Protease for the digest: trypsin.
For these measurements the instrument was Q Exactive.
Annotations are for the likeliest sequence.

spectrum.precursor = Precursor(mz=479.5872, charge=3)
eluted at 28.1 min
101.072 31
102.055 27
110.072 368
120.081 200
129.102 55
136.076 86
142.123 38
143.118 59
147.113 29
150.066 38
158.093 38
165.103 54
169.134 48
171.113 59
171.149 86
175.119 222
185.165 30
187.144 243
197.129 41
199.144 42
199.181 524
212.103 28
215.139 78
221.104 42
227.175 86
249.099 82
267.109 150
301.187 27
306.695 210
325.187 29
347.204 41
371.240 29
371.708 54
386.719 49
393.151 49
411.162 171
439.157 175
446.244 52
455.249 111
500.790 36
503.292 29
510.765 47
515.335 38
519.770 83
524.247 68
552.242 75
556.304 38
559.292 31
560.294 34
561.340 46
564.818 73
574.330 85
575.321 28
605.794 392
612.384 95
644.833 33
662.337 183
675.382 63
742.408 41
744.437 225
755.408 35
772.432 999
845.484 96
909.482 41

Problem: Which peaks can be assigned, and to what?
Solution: [(175.119, "y1 +R"), (347.204, "y3 +TA"), (561.340, "y5 +TL"), (675.382, "y6 +N"), (772.432, "y7 +P"), (386.719, "y7++"), (909.482, "y8 +H"), (455.249, "y8++"), (519.770, "y9++ +E"), (605.794, "y11++ +GD"), (662.337, "y12++ +L"), (227.175, "b2 +LL"), (158.093, "y1-NH3"), (165.103, "y3-H2O++"), (755.408, "y7-NH3"), (446.244, "y8-H2O++"), (510.765, "y9-H2O++"), (199.181, "a2"), (143.118, "int LG-CO"), (171.113, "int LG"), (187.144, "int TL-CO"), (197.129, "int TL-H2O"), (212.103, "int PN"), (215.139, "int TL"), (249.099, "int EH-H2O"), (267.109, "int EH"), (439.157, "int GDEH"), (102.055, "imm(E)"), (110.072, "imm(H)")]

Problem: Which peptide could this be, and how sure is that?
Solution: {"LLGDEHPNTLTAR": "99%"}

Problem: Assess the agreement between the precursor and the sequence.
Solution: Using the theoretical m/z of 479.5879, one obtains an error of -1.5 ppm.

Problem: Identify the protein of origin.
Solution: ATP/GTP binding protein (Partial match) (FRAAL0472, Q0RTF2), residues 686 to 698.

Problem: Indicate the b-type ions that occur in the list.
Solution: b2.